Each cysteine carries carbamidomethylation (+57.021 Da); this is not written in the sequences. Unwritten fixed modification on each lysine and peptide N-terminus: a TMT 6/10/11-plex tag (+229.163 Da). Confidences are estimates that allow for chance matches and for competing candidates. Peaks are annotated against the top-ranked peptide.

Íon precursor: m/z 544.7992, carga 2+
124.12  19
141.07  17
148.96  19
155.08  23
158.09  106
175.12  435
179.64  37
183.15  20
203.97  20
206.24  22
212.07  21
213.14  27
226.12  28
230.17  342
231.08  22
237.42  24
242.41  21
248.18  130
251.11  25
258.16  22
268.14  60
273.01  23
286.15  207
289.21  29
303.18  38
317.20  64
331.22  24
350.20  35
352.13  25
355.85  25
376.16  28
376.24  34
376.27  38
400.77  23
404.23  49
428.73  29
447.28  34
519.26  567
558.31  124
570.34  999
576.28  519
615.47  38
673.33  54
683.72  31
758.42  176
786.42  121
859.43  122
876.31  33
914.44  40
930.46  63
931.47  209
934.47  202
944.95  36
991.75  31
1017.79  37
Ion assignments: {"155.08": "int GP", "158.09": "y1-NH3", "175.12": "y1", "230.17": "whole tag", "286.15": "y2-NH3", "289.21": "a1", "303.18": "y2", "317.20": "b1", "376.24": "a2", "404.23": "b2", "519.26": "b3", "570.34": "y5", "576.28": "b4", "673.33": "b5", "758.42": "a6", "786.42": "b6"}
Candidate: SSDGPIQR
Reliability: 99%
Could also be: nothing close
Modifications: only the fixed ones
Formula: C42[13C]4H78N13[15N]O16
Intensity explained: 68%
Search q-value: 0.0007
Protein's organism: Homo sapiens
Observed mass: 1087.584 Da
Residues whose order the peaks leave open: none

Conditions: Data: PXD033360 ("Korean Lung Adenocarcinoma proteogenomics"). The sample comes from Homo sapiens. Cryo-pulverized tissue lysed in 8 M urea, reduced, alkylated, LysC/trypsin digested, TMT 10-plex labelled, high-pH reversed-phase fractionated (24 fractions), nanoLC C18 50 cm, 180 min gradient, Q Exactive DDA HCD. Sample details: material: lung tissue; clinical group: never-smoker lung adenocarcinoma without EGFR or ALK alteration; extract: tryptic peptides, high-pH reversed-phase fraction, global proteome; fraction: 16. Cleavage enzyme: trypsin. MS/MS on Q Exactive, fragmentation by HCD.